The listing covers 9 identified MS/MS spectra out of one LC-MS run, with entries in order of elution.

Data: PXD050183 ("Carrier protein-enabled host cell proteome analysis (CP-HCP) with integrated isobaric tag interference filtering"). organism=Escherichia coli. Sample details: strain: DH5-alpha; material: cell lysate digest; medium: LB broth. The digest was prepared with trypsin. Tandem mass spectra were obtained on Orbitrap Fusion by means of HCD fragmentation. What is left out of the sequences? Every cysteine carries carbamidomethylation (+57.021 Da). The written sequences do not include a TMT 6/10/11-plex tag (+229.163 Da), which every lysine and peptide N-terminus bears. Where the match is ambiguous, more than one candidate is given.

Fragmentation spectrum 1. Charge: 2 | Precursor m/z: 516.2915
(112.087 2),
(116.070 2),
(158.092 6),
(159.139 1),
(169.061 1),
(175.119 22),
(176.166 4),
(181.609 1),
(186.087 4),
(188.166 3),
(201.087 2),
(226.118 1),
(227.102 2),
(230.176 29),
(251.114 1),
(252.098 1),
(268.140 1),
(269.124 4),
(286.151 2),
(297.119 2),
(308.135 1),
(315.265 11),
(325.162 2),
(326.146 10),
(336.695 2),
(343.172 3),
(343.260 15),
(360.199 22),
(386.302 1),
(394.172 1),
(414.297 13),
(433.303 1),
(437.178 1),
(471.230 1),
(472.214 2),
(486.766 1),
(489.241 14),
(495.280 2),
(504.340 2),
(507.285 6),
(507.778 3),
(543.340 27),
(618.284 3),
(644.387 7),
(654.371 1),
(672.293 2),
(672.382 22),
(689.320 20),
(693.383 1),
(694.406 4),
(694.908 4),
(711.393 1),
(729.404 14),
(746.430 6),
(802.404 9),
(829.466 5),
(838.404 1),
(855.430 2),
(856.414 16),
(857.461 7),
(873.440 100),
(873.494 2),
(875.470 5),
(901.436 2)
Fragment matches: 543.340 is b3, 175.119 is y1, 360.199 is y3, 672.382 is b4, 689.320 is y6, 343.260 is b1, 729.404 is b5, 489.241 is y4, 414.297 is b2, 315.265 is a1, 644.387 is a4, 857.461 is b6, 158.092 is y1-NH3, 507.285 is p-H2O++, 829.466 is a6, 186.087 is int GQ, 618.284 is y5, 343.172 is y3-NH3, 507.778 is p-NH3++, 286.151 is y2-NH3, 112.087 is R-NH3 immonium, 201.087 is int AE, 472.214 is y4-NH3, 672.293 is y6-NH3, 711.393 is b5-H2O, 386.302 is a2, 654.371 is b4-H2O, 471.230 is y4-H2O
Peptide: IAEEGQR
Probability correct: 99%
Competing matches: n/a
Modifications: only the fixed ones | Calculated monoisotopic mass: 1030.5610 Da | Precursor mass error: +7.2 ppm | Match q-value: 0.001 | Measured neutral mass: 1030.568 Da

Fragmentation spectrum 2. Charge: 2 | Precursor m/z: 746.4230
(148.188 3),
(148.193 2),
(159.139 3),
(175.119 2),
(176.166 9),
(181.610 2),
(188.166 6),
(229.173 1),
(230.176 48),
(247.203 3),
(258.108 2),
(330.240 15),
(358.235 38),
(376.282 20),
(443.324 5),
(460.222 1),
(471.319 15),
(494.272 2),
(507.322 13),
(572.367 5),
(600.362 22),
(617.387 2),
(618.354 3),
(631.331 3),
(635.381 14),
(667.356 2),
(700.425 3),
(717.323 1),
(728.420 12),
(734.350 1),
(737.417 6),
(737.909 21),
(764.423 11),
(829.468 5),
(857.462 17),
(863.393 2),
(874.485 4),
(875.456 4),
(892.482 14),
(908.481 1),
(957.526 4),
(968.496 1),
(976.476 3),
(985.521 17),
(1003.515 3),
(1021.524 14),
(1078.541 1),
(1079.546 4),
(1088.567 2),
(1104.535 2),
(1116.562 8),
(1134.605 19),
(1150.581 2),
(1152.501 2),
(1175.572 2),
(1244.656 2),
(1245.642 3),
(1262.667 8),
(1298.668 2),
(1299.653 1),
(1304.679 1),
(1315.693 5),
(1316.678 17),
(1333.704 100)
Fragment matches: 358.235 is b1, 600.362 is b3, 737.909 is p-NH3++, 376.282 is y1, 1134.605 is y7, 857.462 is b5, 985.521 is b6, 471.319 is b2, 330.240 is a1, 635.381 is y3, 1021.524 is y6, 892.482 is y5, 507.322 is y2, 728.420 is b4, 764.423 is y4, 1116.562 is b7, 737.417 is p-H2O++, 572.367 is a3, 829.468 is a5, 443.324 is a2, 875.456 is y5-NH3, 957.526 is a6, 874.485 is y5-H2O, 700.425 is a4, 1003.515 is y6-H2O, 618.354 is y3-NH3, 258.108 is int EQ, 1088.567 is a7, 968.496 is b6-NH3
Peptide: QLEQEQMK
Probability correct: 99%
Competing matches: n/a
Modifications: only the fixed ones | Calculated monoisotopic mass: 1490.8169 Da | Precursor mass error: +9.8 ppm | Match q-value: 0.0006 | Measured neutral mass: 1490.831 Da

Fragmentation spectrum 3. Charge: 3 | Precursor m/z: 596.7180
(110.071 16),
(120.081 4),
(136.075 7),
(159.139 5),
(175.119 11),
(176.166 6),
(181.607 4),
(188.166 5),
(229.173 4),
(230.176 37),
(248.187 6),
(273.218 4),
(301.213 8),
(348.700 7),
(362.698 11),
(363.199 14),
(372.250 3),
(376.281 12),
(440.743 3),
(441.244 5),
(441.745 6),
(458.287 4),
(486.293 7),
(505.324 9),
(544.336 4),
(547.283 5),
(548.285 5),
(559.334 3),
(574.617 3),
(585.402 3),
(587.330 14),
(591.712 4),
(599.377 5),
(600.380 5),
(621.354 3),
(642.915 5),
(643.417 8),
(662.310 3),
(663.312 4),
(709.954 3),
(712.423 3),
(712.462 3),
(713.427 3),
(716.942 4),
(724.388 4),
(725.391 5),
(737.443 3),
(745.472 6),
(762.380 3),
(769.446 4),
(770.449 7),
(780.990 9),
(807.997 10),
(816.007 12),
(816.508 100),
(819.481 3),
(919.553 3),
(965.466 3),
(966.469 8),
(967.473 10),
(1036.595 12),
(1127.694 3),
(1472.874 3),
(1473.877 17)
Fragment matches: 376.281 is y1, 505.324 is y2, 643.417 is y7-NH3++, 301.213 is b1, 486.293 is b3, 599.377 is b4, 642.915 is y7-H2O++, 273.218 is a1, 372.250 is b2, 712.462 is b5
Peptide: AANIIVKDEK
Probability correct: 90%
Competing matches: n/a
Modifications: only the fixed ones | Calculated monoisotopic mass: 1787.1125 Da | Precursor mass error: +11.0 ppm | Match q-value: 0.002 | Measured neutral mass: 1787.132 Da

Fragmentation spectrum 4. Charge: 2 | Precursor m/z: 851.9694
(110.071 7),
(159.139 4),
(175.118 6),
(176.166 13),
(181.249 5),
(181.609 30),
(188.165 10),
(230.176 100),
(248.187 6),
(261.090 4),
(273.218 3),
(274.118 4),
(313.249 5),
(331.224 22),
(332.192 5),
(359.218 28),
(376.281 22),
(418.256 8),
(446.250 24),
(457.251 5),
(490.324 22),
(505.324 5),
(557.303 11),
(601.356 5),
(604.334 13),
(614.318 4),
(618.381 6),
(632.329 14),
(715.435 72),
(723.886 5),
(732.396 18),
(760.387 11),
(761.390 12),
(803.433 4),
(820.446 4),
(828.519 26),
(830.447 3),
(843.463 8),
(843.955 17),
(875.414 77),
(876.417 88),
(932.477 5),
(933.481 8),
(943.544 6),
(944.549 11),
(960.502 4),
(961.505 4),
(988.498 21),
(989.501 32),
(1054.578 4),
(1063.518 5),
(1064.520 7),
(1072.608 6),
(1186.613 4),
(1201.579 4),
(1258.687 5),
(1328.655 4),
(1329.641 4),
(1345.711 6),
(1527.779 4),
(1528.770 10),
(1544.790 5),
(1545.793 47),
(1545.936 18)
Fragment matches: 875.414 is b5, 715.435 is y4, 359.218 is b1, 828.519 is y5, 446.250 is b2, 331.224 is a1, 490.324 is y2, 376.281 is y1, 988.498 is b6, 732.396 is a4, 632.329 is b3, 604.334 is a3, 760.387 is b4, 843.463 is p-NH3++, 418.256 is a2, 943.544 is y6, 618.381 is y3, 601.356 is y3-NH3, 961.505 is a6 isotope, 960.502 is a6, 614.318 is b3-H2O, 1054.578 is y7-NH3
Peptide: ESWQDLPQNK
Probability correct: 99%
Competing matches: n/a
Modifications: only the fixed ones | Calculated monoisotopic mass: 1701.9092 Da | Precursor mass error: +8.8 ppm | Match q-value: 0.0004 | Measured neutral mass: 1701.924 Da

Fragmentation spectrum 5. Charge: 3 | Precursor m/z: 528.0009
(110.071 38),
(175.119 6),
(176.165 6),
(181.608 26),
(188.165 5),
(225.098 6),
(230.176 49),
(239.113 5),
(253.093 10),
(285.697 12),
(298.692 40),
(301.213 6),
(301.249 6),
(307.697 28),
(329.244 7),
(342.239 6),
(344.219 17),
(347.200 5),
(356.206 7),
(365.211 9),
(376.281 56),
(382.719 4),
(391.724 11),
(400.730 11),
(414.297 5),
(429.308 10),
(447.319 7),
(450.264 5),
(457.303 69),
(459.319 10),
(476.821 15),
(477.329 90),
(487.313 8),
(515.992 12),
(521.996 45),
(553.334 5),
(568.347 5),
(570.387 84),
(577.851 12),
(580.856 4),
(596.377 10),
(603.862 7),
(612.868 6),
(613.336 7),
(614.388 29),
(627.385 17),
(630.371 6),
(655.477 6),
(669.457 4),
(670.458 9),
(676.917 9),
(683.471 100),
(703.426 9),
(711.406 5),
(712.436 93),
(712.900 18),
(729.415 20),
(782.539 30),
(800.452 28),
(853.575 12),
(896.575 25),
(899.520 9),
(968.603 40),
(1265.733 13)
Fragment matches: 683.471 is b4, 477.329 is y2, 570.387 is b3, 457.303 is b2, 376.281 is y1, 521.996 is p-H2O+++, 298.692 is y3-H2O++, 968.603 is b7, 110.071 is H immonium, 782.539 is b5, 614.388 is y3, 800.452 is y5, 307.697 is y3++, 729.415 is y4, 344.219 is b1, 853.575 is b6, 391.724 is y5-H2O++, 400.730 is y5++, 596.377 is y3-H2O, 459.319 is y2-H2O, 429.308 is a2, 253.093 is int DH, 365.211 is y4++, 899.520 is y6, 356.206 is y4-H2O++, 603.862 is b9++, 655.477 is a4, 225.098 is int DH-CO, 553.334 is b8++, 450.264 is y6++, 239.113 is int HT, 711.406 is y4-H2O
Peptide: NILLVADHTK
Probability correct: 99%
Competing matches: n/a
Modifications: only the fixed ones | Calculated monoisotopic mass: 1580.9656 Da | Precursor mass error: +9.7 ppm | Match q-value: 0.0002 | Measured neutral mass: 1580.981 Da

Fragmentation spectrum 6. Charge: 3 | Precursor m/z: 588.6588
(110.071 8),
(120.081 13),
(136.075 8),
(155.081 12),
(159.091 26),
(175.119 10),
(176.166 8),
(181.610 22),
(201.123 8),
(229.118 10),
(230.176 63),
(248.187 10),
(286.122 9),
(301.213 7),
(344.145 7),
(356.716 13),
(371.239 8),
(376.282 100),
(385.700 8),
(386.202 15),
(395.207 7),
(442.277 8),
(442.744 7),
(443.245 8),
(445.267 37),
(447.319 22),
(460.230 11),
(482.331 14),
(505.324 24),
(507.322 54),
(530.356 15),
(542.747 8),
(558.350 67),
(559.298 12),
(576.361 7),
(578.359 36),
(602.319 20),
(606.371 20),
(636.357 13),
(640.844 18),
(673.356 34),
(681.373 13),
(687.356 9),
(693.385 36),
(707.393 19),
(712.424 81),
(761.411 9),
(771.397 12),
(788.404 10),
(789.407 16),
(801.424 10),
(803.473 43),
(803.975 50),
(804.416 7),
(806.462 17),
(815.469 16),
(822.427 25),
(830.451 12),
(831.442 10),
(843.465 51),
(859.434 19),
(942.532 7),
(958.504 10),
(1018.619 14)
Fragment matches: 376.282 is y1, 712.424 is b5, 558.350 is b3, 507.322 is y2, 843.465 is b6, 445.267 is b2, 693.385 is y4, 578.359 is y3, 822.427 is y5, 815.469 is a6, 530.356 is a3, 942.532 is b7, 804.416 is y5-H2O
Peptide: SQLPGMVEDAMK
Probability correct: 99%
Competing matches: n/a
Modifications: only the fixed ones | Calculated monoisotopic mass: 1762.9363 Da | Precursor mass error: +10.3 ppm | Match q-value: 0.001 | Measured neutral mass: 1762.955 Da

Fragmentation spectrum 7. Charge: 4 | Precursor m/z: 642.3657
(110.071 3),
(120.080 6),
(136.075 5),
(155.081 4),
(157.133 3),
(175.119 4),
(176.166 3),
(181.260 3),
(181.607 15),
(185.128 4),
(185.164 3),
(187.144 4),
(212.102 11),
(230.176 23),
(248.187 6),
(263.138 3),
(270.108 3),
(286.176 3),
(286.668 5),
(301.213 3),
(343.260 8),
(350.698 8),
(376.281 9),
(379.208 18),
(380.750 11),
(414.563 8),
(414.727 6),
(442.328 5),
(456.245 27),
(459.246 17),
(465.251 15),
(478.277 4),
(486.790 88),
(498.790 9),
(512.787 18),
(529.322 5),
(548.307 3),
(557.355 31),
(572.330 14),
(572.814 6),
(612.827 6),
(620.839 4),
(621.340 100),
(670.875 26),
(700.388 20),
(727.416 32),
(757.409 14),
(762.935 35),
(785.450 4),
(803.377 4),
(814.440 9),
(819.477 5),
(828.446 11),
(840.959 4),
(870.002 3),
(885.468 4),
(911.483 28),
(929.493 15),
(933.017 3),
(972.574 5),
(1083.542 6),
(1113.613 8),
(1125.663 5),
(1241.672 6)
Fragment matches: 621.340 is y9++, 486.790 is y6++, 762.935 is y12++, 727.416 is y11++, 911.483 is b7-H2O, 670.875 is y10++, 700.388 is b4, 459.246 is b2, 929.493 is b7, 757.409 is b5, 572.330 is b3, 380.750 is y4++, 828.446 is b6, 376.281 is y1, 414.563 is y9+++, 1113.613 is b9, 1241.672 is y9, 572.814 is y8++, 612.827 is y9-NH3++, 972.574 is y6, 819.477 is y13++, 185.128 is int LA, 155.081 is int PG, 478.277 is y6-NH3++, 870.002 is y14++, 270.108 is int PGD, 157.133 is int LA-CO, 286.176 is int ATL
Peptide: NDLQGATLAIVPGDPDRVEK
Probability correct: 99%
Competing matches: n/a
Modifications: only the fixed ones | Calculated monoisotopic mass: 2565.4168 Da | Precursor mass error: +6.6 ppm | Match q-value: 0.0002 | Measured neutral mass: 2565.434 Da

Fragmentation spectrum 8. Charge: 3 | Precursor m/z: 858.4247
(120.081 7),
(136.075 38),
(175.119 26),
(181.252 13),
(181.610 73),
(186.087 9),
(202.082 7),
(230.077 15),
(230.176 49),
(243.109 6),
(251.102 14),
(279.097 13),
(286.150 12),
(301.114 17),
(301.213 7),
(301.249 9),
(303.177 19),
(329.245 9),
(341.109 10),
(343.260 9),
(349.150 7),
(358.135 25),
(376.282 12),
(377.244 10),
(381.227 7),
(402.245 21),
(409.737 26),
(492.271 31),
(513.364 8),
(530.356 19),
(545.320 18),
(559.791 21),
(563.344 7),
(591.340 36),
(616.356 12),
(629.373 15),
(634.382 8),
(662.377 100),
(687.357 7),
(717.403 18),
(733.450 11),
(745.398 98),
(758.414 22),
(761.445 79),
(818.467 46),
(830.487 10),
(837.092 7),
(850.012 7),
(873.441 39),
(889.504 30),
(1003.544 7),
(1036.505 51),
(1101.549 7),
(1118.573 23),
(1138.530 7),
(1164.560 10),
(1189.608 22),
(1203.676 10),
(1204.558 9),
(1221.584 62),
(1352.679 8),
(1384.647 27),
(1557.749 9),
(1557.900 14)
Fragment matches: 662.377 is b4, 761.445 is b5, 1221.584 is y10, 1036.505 is y8, 818.467 is b6, 873.441 is y7, 136.075 is Y immonium, 591.340 is b3, 492.271 is b2, 889.504 is b7, 1384.647 is y11, 175.119 is y1, 358.135 is int GAND, 1118.573 is b9, 758.414 is y6, 1189.608 is b10, 402.245 is y3, 303.177 is y2, 301.114 is int AND, 629.373 is y5, 230.077 is int ND, 251.102 is int YD-CO, 279.097 is int YD, 286.150 is y2-NH3, 733.450 is a5, 1164.560 is y9, 377.244 is b1, 186.087 is int AN, 1204.558 is y10-NH3, 634.382 is a4, 1352.679 is b11, 563.344 is a3, 202.082 is int ND-CO, 349.150 is int YGQ, 1003.544 is b8, 1101.549 is b9-NH3, 120.081 is F immonium, 243.109 is int GAN
Peptide: FDVAVGANDAYGQYDENLVQR
Probability correct: 99%
Competing matches: n/a
Modifications: only the fixed ones | Calculated monoisotopic mass: 2572.2397 Da | Precursor mass error: +4.9 ppm | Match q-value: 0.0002 | Measured neutral mass: 2572.252 Da

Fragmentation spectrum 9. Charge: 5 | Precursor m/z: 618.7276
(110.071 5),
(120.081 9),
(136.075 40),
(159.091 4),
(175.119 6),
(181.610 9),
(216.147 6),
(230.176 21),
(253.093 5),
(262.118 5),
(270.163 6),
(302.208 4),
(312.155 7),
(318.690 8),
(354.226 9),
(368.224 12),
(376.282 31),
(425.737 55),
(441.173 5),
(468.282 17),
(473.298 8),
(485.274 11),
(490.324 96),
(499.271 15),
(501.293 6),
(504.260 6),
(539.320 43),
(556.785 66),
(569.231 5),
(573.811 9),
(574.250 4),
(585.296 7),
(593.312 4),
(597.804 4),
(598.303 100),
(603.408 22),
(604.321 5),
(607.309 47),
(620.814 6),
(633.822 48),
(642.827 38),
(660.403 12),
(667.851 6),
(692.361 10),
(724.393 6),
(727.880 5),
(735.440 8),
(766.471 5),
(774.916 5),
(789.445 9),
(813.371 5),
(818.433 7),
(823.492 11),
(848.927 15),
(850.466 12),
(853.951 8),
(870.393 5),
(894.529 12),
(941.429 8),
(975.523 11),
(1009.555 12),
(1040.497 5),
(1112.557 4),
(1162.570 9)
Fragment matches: 598.303 is b9-H2O++, 490.324 is y2, 556.785 is b8++, 425.737 is b6++, 633.822 is b10-H2O++, 607.309 is b9++, 539.320 is b3, 136.075 is Y immonium, 642.827 is b10++, 376.282 is y1, 603.408 is y3, 468.282 is b2, 499.271 is b7++, 894.529 is y6, 850.466 is b6, 1009.555 is y7, 368.224 is b5++, 823.492 is y5, 692.361 is b11++, 573.811 is y8++, 120.081 is F immonium, 1162.570 is b21++, 853.951 is y14++, 473.298 is y2-NH3, 735.440 is b5, 318.690 is b4++, 312.155 is int PVD, 818.433 is y13++, 667.851 is y10++, 270.163 is b3++, 724.393 is y11++, 441.173 is int TSHD, 110.071 is H immonium, 727.880 is b12++, 253.093 is int HD, 766.471 is y4, 774.916 is y12++, 574.250 is int PVDFD, 1112.557 is b8, 302.208 is y3++
Peptide: THAPVDFDTAVASTITSHDAGYINK
Probability correct: 99%
Competing matches: n/a
Modifications: only the fixed ones | Calculated monoisotopic mass: 3088.5871 Da | Precursor mass error: +4.7 ppm | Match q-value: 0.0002 | Measured neutral mass: 3088.602 Da